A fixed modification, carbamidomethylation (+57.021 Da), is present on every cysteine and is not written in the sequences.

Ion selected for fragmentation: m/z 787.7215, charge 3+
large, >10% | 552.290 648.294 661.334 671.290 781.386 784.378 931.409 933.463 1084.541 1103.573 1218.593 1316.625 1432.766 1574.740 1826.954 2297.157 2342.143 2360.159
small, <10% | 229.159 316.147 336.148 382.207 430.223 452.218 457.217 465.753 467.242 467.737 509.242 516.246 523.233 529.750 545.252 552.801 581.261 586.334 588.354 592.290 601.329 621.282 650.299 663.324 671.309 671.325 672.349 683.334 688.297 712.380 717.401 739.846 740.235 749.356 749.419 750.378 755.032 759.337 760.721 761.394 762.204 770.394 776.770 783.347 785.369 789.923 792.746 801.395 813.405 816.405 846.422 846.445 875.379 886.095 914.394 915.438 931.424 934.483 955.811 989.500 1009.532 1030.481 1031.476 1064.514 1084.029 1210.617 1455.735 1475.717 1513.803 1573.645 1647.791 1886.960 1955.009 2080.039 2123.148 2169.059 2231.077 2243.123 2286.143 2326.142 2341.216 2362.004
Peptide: GHSQNFLM[Oxidation]VLDGISEEDAVKR - firm
Formula: C100H161N29O35S; Monoisotopic mass: 2360.1431 Da; Explained intensity: 27%; Backbone bonds with an ion: 12 of 20
Assignments:
933.463	y8+
931.409	b8+
1218.593	y11+
552.290	y10++
1103.573	y10+
671.290	b6+
784.378	b7+
1031.476	b9+ isotope
2080.039	y18+
1030.481	b9+
621.282	b11-NH3++
2286.143	y20-H2O+
1084.029	y19++
717.401	y6+
914.394	b8-NH3+
2169.059	b20-H2O+
588.354	y5+
749.356	b14-H2O++
915.438	y8-H2O+
467.242	y8++
846.422	y7+
336.148	b6++

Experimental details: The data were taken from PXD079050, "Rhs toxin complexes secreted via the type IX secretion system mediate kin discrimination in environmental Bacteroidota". Organism: Chryseobacterium nematophagum. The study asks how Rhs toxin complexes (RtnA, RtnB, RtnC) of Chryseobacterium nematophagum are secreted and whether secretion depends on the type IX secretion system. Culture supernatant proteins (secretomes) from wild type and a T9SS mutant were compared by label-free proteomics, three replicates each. Sample conditions: material: culture supernatant (secreted proteins); time: overnight culture; extract: TCA precipitation. Digestion: trypsin. What were the spectra measured on? timsTOF HT.